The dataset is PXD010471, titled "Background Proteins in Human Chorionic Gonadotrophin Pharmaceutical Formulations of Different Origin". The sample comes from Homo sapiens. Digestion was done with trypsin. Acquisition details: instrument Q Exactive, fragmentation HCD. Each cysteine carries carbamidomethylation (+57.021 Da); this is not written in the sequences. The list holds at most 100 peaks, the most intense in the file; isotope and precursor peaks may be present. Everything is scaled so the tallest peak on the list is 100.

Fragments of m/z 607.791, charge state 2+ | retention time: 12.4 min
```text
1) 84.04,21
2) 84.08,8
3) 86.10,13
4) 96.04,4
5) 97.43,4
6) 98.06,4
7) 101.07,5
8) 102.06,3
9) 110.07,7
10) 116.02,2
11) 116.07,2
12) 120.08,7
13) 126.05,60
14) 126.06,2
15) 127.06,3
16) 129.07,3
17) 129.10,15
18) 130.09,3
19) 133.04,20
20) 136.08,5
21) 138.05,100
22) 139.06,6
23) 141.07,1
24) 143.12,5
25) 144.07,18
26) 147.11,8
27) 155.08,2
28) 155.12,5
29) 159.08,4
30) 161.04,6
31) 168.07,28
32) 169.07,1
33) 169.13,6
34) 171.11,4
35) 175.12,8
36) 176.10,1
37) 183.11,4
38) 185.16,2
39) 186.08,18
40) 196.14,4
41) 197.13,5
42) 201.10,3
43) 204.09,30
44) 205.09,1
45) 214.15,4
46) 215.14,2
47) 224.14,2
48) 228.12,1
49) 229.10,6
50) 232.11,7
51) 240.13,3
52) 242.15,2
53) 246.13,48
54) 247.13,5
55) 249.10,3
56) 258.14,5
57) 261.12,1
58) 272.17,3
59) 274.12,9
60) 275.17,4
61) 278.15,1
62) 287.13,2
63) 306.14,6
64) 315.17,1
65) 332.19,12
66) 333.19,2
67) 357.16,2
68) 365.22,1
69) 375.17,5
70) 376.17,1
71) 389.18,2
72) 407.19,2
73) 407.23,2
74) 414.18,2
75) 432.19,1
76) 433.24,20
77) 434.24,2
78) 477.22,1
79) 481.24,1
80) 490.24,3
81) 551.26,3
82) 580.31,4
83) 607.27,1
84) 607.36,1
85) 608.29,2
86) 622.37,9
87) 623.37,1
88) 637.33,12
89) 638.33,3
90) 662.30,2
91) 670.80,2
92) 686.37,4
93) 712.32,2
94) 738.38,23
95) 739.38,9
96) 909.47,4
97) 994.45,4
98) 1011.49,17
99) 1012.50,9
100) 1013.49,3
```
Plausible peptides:
1. CLTGFTGQK and O-linked sugar of composition HexNAc1 (+203.079 Da), position not fixed by the fragments | 0.90
Neutral mass: 1213.567 Da
Peaks accounted for: 138.05 = oxonium HexNAc fragment, 246.13 = a2, 204.09 = oxonium HexNAc, 168.07 = oxonium HexNAc-2H2O, 738.38 = y7, 84.04 = immonium Q-NH3, 433.24 = y4, 133.04 = a1, 186.08 = oxonium HexNAc-H2O, 144.07 = oxonium HexNAc fragment, 1011.49 = Y0, 129.10 = y1-H2O, 86.10 = immonium L/I, 332.19 = y3, 637.33 = y6, 274.12 = b2, 1012.50 = Y0 isotope, 739.38 = y7 isotope, 84.08 = immonium K-NH3, 147.11 = y1, 120.08 = immonium F, 306.14 = internal-TGF, 139.06 = oxonium HexNAc fragment isotope, 101.07 = immonium Q, 375.17 = b3, 197.13 = internal-LT-H2O, 247.13 = a2 isotope, 258.14 = y2-NH3, 580.31 = y5, 275.17 = y2, 159.08 = internal-TG, 130.09 = y1-NH3, 434.24 = y4 isotope, 414.18 = b4-H2O, 333.19 = y3 isotope, 215.14 = internal-LT, 662.30 = b6-H2O, 357.16 = b3-H2O, 287.13 = internal-TGQ, 315.17 = y3-NH3, 376.17 = b3 isotope, 432.19 = b4, 169.07 = oxonium HexNAc-2H2O isotope, 205.09 = oxonium HexNAc isotope, 141.07 = internal-TG-H2O